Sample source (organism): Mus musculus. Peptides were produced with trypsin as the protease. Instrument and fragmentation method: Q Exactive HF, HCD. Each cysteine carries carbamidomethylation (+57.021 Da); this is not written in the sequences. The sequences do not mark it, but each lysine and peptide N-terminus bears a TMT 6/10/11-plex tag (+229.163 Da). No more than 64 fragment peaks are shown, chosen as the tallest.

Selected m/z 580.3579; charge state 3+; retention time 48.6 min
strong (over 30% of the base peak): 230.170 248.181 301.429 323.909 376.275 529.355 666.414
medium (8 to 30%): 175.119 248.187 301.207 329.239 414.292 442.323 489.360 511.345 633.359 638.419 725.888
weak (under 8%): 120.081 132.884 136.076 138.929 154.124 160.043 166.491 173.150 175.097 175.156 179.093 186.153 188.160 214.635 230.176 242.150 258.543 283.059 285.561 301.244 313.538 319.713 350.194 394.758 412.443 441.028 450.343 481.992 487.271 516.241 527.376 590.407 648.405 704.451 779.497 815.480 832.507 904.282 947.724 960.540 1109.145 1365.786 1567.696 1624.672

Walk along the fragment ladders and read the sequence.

The neutral mass calculated from the precursor m/z 580.3579 and charge 3+ is 1738.052 Da.

The y-ion series, read from the C-terminus, with a start of 19.018 (water plus a proton):
y1 376.275: +357.257 = K(+229.16)
y2 489.360: +113.085 = L/I
y3 590.407: +101.047 = T
y4 704.451: +114.044 = N
y5 832.507: +128.056 = Q
How far from the last y ion to MH+? 906.55 = residues left unassigned

With a proton (1.007) as the starting point, the b ladder from the N-terminus reads:
b1 329.239: +328.232 = V with the terminal +229.16
b2 442.323: +113.084 = L/I
b3 529.355: +87.032 = S
b4 666.414: +137.059 = H
b5 779.497: +113.083 = L/I

Joining the ladders at b 779.497 and y 832.507: 128.06 = Q

Match: VLSHLQQNTLK, calculated mass 1738.051 Da. Caveat: nothing in these steps tells L from I.

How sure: 99%
Matched peaks: y1 (376.275), y2 (489.360), y3 (590.407), y4 (704.451), y5 (832.507), b1 (329.239), b2 (442.323), b3 (529.355), b4 (666.414), b5 (779.497), y5-NH3 (815.480), b3-H2O (511.345), b4-H2O (648.405), a1 (301.244), a4 (638.419), cleaved tag (230.170)